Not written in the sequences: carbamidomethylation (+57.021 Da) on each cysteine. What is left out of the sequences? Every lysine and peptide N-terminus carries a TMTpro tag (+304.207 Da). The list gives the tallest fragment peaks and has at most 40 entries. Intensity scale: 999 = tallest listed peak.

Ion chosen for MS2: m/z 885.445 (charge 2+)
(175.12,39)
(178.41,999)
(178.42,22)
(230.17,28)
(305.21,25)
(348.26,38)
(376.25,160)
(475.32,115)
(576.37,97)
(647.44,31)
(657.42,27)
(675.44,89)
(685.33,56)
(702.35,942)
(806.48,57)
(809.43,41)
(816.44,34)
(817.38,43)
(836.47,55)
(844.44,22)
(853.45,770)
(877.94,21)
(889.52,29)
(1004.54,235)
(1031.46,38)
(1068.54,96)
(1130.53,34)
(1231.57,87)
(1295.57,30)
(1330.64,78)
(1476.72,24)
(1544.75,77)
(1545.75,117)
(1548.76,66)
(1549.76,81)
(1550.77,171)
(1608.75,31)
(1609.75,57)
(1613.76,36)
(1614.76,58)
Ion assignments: 175.12 y1, 702.35 y6, 817.38 y7, 1295.57 y11, 376.25 b1, 475.32 b2, 576.37 b3, 675.44 b4, 806.48 b5, 1068.54 b7, 685.33 y6-NH3, 1031.46 y9-CH4SO, 1130.53 y10-CH4SO, 1231.57 y11-CH4SO, 1330.64 y12-CH4SO, 657.42 b4-H2O, 889.52 b6-CH4SO, 1004.54 b7-CH4SO, 348.26 a1, 647.44 a4, 853.45 prec-CH4SO++, 305.21 whole tag
Suggested sequence: AVTVMM(ox)DPNSTQR [95%]; alternatively AVTVM(ox)MDPNSTQR [5%]
The peaks do not settle the modification site.
Modifications: oxidation on M6; Molecular formula: C66[13C]7H125N19[15N]2O25S2; Cleavages seen: 8 of 12; From protein: Exportin-5 (XPO5, Q9HAV4); Organism: Homo sapiens; Neutral mass: 1768.875 Da; Stretches of unproven order: P8-Q12

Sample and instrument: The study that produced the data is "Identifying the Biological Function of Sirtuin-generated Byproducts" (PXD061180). The material is from Homo sapiens. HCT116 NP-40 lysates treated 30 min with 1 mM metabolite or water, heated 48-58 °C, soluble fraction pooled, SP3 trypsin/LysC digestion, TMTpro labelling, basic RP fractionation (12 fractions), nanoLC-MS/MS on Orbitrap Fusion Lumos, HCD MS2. Proteolysis: trypsin. Acquisition: HCD on Orbitrap Fusion Lumos.